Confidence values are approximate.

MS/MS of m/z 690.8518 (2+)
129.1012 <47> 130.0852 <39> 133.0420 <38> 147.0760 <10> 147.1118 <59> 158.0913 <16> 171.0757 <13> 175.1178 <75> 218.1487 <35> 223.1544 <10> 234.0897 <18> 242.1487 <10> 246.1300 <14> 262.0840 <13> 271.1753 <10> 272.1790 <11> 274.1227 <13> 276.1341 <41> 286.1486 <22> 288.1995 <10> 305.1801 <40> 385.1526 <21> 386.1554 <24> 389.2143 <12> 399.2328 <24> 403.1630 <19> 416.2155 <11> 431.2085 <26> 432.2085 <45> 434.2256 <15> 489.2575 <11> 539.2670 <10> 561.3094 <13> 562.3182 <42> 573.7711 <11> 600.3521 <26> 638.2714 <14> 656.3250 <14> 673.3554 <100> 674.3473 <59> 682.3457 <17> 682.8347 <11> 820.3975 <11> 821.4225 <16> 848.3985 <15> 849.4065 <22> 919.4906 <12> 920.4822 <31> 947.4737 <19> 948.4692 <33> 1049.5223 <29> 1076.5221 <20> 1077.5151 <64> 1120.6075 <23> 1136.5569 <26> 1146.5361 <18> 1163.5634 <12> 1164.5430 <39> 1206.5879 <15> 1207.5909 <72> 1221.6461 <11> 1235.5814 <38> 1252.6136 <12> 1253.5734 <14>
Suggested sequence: C(cam)TGYRPIVESAK
Probability correct: 99%
Modified residues: carbamidomethylation on C1
Molecular formula: C59H97N17O19S
Calculated monoisotopic mass: 1379.6867 Da
Precursor error: +1.7 ppm
Intensity explained: 27%
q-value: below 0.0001
Protein match: Aldehyde oxidase 3 (Aox3, G3X982)
Protein's organism: Mus musculus
Precursor neutral mass: 1379.689 Da
Fragment assignments: {"y1-H2O": 129.1012, "y1-NH3": 130.0852, "a1": 133.0420, "y1": 147.1118, "y2": 218.1487, "a2": 234.0897, "b2": 262.0840, "y3": 305.1801, "y4-H2O": 416.2155, "y4": 434.2256, "b10-NH3++": 573.7711, "b5": 638.2714, "precursor-NH3++": 682.3457, "b7": 848.3985, "b8": 947.4737, "b9": 1076.5221, "b10-NH3": 1146.5361, "b10": 1163.5634}

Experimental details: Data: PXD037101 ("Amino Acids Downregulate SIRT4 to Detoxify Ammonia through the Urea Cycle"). Taxonomy: Mus musculus. Experimental condition: material: liver; extract: carbamyl-lysine peptide immunoenrichment. The enzyme used for digestion was trypsin. Data were collected with HCD fragmentation on Orbitrap Fusion Lumos.